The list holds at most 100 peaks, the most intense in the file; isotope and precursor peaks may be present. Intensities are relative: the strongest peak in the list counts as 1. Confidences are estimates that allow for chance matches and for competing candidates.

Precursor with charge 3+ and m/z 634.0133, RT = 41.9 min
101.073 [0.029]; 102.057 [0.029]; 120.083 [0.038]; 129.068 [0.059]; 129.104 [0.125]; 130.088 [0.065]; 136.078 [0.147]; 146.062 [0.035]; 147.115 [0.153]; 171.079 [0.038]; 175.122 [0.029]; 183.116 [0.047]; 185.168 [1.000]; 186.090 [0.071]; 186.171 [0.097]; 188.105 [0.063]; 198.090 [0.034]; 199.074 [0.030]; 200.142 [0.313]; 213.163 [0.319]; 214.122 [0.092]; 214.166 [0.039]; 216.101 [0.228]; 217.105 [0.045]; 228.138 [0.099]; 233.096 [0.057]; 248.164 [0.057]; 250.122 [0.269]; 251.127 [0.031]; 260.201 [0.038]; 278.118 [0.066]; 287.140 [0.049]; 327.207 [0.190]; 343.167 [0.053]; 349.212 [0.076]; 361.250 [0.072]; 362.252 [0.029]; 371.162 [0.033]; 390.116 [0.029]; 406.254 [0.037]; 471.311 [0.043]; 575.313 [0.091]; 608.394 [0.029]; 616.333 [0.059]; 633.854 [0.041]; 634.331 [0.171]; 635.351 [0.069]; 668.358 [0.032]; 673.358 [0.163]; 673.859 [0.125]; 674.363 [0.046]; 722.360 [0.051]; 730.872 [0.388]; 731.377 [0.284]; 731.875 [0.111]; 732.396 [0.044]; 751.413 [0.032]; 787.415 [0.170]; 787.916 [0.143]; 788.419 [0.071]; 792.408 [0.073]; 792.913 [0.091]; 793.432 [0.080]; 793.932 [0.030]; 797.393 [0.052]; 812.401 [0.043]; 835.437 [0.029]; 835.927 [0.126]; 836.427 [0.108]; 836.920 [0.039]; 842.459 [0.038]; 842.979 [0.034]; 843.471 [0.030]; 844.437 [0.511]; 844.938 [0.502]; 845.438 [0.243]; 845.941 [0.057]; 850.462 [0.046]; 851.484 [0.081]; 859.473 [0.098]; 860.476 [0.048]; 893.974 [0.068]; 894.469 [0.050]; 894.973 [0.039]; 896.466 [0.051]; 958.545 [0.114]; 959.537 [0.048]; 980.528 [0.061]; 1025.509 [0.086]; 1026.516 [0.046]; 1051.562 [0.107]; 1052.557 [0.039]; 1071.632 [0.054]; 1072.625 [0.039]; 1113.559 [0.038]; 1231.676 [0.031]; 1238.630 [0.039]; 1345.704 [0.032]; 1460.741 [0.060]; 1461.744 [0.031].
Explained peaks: 147.115 y1 +K; 248.164 y2 +T; 349.212 y3 +T; 575.313 y5 +PE; 859.473 y7 +QR; 958.545 y8 +V; 1071.632 y9 +L; 616.333 y10 2+ +C(cam); 1345.704 y11 +N; 673.358 y11 2+; 1460.741 y12 +D; 730.872 y12 2+; 787.415 y13 2+ +I; 844.437 y14 2+ +N; 893.974 y15 2+ +V; 213.163 b2 +LV; 327.207 b3 +N; 129.104 y1-H2O; 130.088 y1-NH3; 722.360 y12-NH3 2+; 835.437 y14-H2O 2+; 835.927 y14-NH3 2+; 185.168 a2; 200.142 NI-CO internal; 214.122 VN internal; 228.138 NI internal; 343.167 NID internal; 390.116 DNC(cam) internal; 101.073 Q immonium; 102.057 E immonium; 186.171 a2 isotope; 214.166 b2 isotope; 673.859 y11 2+ isotope; 674.363 y11 2+ 2nd isotope; 731.377 y12 2+ isotope; 731.875 y12 2+ 2nd isotope; 787.916 y13 2+ isotope; 788.419 y13 2+ 2nd isotope; 836.427 y14-NH3 2+ isotope; 844.938 y14 2+ isotope; 845.438 y14 2+ 2nd isotope; 845.941 y14 2+ 3rd isotope; 860.476 y7 isotope; 894.469 y15 2+ isotope; 894.973 y15 2+ 2nd isotope; 1461.744 y12 isotope
Proposed sequence: LVNIDNC(cam)LVQRPETTK
Confidence in the match: very high, 99%
Close rivals: -
Modified residues: carbamidomethylation on C7
Calculated mass: 1898.9884 Da
Precursor mass error: +15.6 ppm
Matched intensity: 67%
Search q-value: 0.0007

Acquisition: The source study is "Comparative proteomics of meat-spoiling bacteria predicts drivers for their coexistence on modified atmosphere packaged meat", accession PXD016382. Experimental condition: material: bacterial cells; medium: meat simulation medium; time: exponential growth phase. Digestion was done with trypsin. Acquisition details: instrument Q Exactive HF-X, fragmentation HCD.